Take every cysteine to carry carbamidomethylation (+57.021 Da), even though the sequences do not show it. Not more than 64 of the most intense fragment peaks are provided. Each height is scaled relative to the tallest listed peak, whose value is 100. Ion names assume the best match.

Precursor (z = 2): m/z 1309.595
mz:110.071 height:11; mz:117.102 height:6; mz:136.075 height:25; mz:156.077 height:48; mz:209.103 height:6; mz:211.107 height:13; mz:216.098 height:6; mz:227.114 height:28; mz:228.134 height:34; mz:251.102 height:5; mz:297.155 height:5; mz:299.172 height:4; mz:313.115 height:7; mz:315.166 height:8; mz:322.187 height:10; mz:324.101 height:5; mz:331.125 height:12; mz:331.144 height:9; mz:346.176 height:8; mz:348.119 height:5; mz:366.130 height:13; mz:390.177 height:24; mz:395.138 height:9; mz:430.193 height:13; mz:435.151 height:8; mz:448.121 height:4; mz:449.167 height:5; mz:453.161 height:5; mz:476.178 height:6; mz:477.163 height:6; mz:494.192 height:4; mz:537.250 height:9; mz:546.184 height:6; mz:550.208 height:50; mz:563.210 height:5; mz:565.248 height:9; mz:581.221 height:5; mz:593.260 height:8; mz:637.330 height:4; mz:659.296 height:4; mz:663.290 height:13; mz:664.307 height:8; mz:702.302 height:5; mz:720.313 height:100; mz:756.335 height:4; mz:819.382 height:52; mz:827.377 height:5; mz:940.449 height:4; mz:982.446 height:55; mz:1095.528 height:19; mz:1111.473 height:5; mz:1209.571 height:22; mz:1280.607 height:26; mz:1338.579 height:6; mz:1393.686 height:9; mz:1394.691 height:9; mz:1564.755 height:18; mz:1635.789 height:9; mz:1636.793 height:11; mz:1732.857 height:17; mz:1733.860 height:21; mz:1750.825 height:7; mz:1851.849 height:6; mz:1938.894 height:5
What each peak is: y6 (720.313), y8 (982.446), y7 (819.382), y4 (550.208), y1 (156.077), b2 (228.134), y2 (227.114), y11 (1280.607), immonium Y (136.075), y3 (390.177), y10 (1209.571), y9 (1095.528), y14 (1564.755), b2-NH3 (211.107), b4 (430.193), internal SDY (366.130), y5 (663.290), internal QSD (331.125), immonium H (110.071), y15 iso1 (1636.793), y12 iso1 (1394.691), internal CYA (395.138), y12 (1393.686), y15 (1635.789), internal GLC (331.144), b5 (593.260), b3 (315.166), internal QSD-H2O (313.115), y16 (1750.825), y2-H2O (209.103), b13 (1338.579), internal QS (216.098), internal SDYS (453.161), internal YS (251.102), y18 (1938.894), internal CY (324.101), b3-H2O (297.155), internal SDY-H2O (348.119), internal QSDY (494.192), internal NLA (299.172)
Top candidate: VQSDYSSTDAGNLANLYVGLCYAH
Confidence: confident
Mods: only the fixed ones
Monoisotopic mass: 2617.1755 Da
Matched intensity: 81%
Observed mass: 2617.175 Da
Specificity: one end was not made by the enzyme

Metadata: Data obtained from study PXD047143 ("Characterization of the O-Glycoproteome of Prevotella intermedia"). organism=Prevotella intermedia ATCC 25611 = DSM 20706. The sample: strain: ATCC 25611. The peptides result from digestion with trypsin. The instrument in this experiment was Orbitrap Fusion Lumos.